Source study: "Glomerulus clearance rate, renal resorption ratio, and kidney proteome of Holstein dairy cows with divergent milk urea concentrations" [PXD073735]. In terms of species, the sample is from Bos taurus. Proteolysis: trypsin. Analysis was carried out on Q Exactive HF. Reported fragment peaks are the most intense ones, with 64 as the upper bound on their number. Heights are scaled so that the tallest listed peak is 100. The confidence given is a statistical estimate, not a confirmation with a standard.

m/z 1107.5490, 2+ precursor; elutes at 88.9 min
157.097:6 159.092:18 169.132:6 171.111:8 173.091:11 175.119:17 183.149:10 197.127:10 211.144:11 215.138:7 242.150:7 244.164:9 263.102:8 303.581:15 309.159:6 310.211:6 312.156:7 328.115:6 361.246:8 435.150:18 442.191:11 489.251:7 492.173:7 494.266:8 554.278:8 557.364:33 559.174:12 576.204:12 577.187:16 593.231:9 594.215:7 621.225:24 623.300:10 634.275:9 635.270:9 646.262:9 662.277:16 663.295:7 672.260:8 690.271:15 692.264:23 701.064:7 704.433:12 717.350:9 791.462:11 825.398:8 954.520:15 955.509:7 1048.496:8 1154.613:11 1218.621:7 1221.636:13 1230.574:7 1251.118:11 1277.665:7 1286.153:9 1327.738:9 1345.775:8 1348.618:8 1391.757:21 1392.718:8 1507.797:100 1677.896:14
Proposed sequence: DGNSYGIPDDLLYSFPVTIK
Match confidence: highly likely, 90%
Alternative assignments: none in contention
Modifications: none | Formula: C102H152N22O33 | Bonds covered: 8 of 19 | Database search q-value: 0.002 | Source protein: Malate dehydrogenase, cytoplasmic (MDH1, Q3T145) | Species: Bos taurus | Peptide ends: one end was not made by the enzyme | Residues whose order the peaks leave open: D1-Y5, P8-L12, P16-V17, T18-K20
What each peak is: y_3 (361.246), y_5 (557.364), y_6 (704.433), y_7 (791.462), y_8 (954.520), y_13 (1507.797), y_15 (1677.896), b_6 (594.215), y_12-H2O (1392.718), y_17-H2O 2+ (955.509), b_6-H2O (576.204), b_6-NH3 (577.187), b_7-NH3 (690.271), int. PDD (328.115), int. PDDLL (554.278)